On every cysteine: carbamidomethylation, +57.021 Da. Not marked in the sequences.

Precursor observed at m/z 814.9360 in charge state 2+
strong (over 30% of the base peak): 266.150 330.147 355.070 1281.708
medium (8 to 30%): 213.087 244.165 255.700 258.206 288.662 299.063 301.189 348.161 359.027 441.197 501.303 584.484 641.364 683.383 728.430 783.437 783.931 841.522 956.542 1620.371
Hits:
1) ISM[Oxidation]PEVDLNLK[Lactyl]GPK - 75%
2) anything else - 25%
Observed mass: 1627.857 Da
Peak identities: 244.165: y2, 301.189: y3, 330.147: b3-18, 348.161: b3, 441.197: internal PEVD, 501.303: y4, 641.364: y11^2, 728.430: y6, 841.522: y7, 956.542: y8, 1281.708: y11

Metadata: The sample originates from Homo sapiens. Sample details: strain: HepG2; material: cells; health: hepatoblastoma; genotype: wild type; extract: lysine lactylation peptide enrichment (pan anti-Kla). Protein digestion was performed with trypsin. Peptides were fragmented with HCD and the spectra were recorded on Q Exactive HF.